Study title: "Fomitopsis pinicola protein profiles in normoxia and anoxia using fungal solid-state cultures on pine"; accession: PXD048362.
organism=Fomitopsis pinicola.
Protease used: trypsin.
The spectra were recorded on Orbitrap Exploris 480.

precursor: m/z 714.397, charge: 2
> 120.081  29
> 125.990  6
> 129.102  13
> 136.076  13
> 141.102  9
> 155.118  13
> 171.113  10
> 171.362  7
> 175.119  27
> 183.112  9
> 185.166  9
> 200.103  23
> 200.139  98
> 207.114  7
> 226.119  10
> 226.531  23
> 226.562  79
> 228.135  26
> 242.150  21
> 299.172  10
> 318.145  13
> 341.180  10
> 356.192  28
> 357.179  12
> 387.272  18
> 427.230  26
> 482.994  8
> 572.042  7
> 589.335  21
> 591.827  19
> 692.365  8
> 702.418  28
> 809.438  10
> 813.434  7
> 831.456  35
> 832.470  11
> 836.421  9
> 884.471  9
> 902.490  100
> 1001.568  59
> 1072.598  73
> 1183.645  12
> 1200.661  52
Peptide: NIQAVAELSDLVR (0.99)
Mods: none
Chemical formula: C61H106N18O21
Protein: CCT-theta (FOMPIDRAFT_1143744, S8FW55)
Position in protein: 31-43
Fragment annotation: 171.11 -> AV internal; 175.12 -> y1; 200.10 -> QA internal; 200.14 -> a2; 228.14 -> b2; 242.15 -> IQ internal; 299.17 -> QAV internal; 356.19 -> b3; 387.27 -> y3; 427.23 -> b4; 589.34 -> y5; 591.83 -> y11-H2O++; 702.42 -> y6; 813.43 -> y7-H2O; 831.46 -> y7; 884.47 -> y8-H2O; 902.49 -> y8; 1001.57 -> y9; 1072.60 -> y10; 1183.65 -> y11-NH3; 1200.66 -> y11